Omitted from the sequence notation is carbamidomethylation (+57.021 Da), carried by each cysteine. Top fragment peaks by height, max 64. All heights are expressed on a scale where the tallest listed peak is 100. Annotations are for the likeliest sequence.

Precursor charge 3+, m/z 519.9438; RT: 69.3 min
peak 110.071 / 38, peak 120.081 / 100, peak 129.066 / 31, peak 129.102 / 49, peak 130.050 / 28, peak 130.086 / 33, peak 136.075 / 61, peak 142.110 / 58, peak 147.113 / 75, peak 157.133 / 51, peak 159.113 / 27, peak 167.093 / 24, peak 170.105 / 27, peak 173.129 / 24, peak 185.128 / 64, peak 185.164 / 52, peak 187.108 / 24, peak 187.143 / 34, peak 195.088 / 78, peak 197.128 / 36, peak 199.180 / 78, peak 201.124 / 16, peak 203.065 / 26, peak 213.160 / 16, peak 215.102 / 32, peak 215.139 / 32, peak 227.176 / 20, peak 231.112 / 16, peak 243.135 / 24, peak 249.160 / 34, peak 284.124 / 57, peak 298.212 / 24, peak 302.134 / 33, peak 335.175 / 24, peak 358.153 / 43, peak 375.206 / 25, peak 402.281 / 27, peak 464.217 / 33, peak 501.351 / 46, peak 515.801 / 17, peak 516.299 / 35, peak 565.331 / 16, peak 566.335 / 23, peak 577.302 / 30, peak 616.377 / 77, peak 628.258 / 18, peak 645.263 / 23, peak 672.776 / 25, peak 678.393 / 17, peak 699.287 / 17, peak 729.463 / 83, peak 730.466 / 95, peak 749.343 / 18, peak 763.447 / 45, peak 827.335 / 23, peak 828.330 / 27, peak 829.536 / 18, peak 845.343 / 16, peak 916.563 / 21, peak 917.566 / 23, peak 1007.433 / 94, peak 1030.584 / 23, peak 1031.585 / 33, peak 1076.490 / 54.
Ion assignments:
  120.081 Imm-F
  129.102 y1-H2O
  130.086 y1-NH3
  147.113 y1
  199.180 a2
  227.176 b2
  298.212 b3
  302.134 y5-NH3 2+
  375.206 y3
  1076.490 y9
Rank 1: ILALAPT(-h2o)FEMNPMK
Conf.: 0.35
Next best: anything else, probability 0.65

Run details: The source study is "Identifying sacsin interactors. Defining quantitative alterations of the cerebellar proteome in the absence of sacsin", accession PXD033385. Species listed for the study: Homo sapiens and Mus musculus. Sample details: strain: C57BL/6; material: cerebellum; genotype: Sacs knockout; extract: whole tissue lysate (8 M urea); method: Orbitrap Exploris 480. enzyme=trypsin. MS/MS fragmentation: HCD.